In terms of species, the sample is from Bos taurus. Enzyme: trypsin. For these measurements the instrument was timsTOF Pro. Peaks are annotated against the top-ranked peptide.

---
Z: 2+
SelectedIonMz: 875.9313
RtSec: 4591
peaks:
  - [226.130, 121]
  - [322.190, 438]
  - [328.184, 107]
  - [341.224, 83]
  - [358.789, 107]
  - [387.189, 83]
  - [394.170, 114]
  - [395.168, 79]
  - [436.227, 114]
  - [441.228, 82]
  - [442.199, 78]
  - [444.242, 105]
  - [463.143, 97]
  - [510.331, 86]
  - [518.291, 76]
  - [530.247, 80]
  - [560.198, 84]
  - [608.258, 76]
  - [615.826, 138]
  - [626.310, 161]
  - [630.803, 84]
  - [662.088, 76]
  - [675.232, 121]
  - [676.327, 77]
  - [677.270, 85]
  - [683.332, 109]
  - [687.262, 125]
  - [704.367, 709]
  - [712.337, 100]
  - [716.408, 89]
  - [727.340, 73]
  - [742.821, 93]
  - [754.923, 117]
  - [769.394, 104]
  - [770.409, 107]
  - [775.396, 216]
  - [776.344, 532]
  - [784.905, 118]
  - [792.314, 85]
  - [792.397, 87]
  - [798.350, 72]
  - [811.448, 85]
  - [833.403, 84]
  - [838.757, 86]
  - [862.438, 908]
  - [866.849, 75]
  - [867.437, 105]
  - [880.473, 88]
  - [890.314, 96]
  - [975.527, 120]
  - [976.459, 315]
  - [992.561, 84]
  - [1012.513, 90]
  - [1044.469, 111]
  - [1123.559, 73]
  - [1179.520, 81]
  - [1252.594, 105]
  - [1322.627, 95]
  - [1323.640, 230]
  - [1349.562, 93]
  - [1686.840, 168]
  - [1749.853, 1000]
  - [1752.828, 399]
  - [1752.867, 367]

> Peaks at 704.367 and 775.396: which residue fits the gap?
Difference 71.029, in line with alanine (A) (residue mass 71.037).

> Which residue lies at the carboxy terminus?
Arginine [R].

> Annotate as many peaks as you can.
322.19 is y2 +FR, 704.37 is y6, 775.40 is y7 +A, 862.44 is y8 +S, 975.53 is y9 +I, 626.31 is y11²⁺ +EM(+15.99), 1322.63 is y12 +A, 712.34 is y13²⁺ +T, 328.18 is b3 +VDL, 776.34 is b7, 976.46 is b9 +IS, 867.44 is parent-NH3²⁺

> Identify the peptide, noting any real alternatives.
VDLTAEM(+15.99)ISAPLGDFR
Match confidence: 99%
Next best: none

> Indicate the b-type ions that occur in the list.
b3, b7 and b9.

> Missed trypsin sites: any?
No, none.